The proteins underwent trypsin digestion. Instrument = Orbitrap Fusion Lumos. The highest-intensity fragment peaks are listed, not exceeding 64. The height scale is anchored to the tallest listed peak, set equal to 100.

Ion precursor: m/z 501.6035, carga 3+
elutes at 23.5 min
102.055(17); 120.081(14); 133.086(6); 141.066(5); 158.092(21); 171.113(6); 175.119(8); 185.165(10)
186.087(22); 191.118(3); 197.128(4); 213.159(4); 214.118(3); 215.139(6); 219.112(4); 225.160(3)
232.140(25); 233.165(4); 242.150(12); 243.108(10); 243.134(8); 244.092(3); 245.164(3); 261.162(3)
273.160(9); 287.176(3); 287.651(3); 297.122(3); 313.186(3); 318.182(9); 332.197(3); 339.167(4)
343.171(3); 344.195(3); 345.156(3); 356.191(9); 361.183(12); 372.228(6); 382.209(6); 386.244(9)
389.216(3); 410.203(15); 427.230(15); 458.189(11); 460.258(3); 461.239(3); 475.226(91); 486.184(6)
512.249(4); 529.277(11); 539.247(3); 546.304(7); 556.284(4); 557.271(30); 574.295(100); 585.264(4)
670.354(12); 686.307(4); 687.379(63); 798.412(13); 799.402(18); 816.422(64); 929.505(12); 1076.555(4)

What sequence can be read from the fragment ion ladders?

The precursor at m/z 501.6035 with charge 3+ has a neutral mass of 1501.789 Da.

Stepping through the y ions from the C-terminus, beginning from water plus a proton (19.018):
y1 175.119: +156.101 = R
y2 232.140: +57.021 = G
y3 361.183: +129.043 = E
y4 475.226: +114.043 = N
Gap between the last y ion and the whole peptide (MH+): 1027.57 = unidentified residues

b ions in order from the N-terminus, measured from a proton (1.007):
b2 186.087: +185.080 = a gap (could be A + N, or G + Q, in either order)
b3 243.108: +57.021 = G
b4 356.191: +113.083 = L/I
b5 427.230: +71.039 = A
b6 574.295: +147.065 = F
b7 687.379: +113.084 = L/I
b8 816.422: +129.043 = E
b9 929.505: +113.083 = L/I

Between the cleavages of b 929.505 and y 475.226, by the precursor mass: 99.07 = V

From these steps alone: (185.080 Da)GLAFLELVNEGR. Read L as L or I.

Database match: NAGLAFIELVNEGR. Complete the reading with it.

185.080 = NA (calculated 185.080)
The peptide's calculated mass is 1501.789 Da.

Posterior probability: 99%
Fragment ions:
m/z 102.06: Imm-E
m/z 120.08: Imm-F
m/z 158.09: a2
m/z 171.11: int. GL
m/z 175.12: y1
m/z 185.17: int. LV-CO
m/z 186.09: b2
m/z 191.12: int. AF-CO
m/z 213.16: int. LV
m/z 214.12: int. VN
m/z 215.14: int. IE-CO
m/z 219.11: int. AF
m/z 232.14: y2
m/z 233.17: int. FI-CO
m/z 242.15: int. AGL
m/z 243.11: b3
m/z 243.13: int. IE
m/z 244.09: int. NE
m/z 261.16: int. FI
m/z 287.65: y5 2+
m/z 313.19: int. AGLA
m/z 332.20: int. LAF
m/z 339.17: b4-NH3
m/z 343.17: y3-H2O
m/z 344.20: y6 2+
m/z 356.19: b4
m/z 361.18: y3
m/z 389.22: int. GLAF
m/z 410.20: b5-NH3
m/z 427.23: b5
m/z 461.24: int. AFIE
m/z 475.23: y4
m/z 546.30: a6
m/z 556.28: b6-H2O
m/z 557.27: b6-NH3
m/z 574.30: b6
m/z 670.35: b7-NH3
m/z 687.38: b7
m/z 798.41: b8-H2O
m/z 799.40: b8-NH3
m/z 816.42: b8
m/z 929.51: b9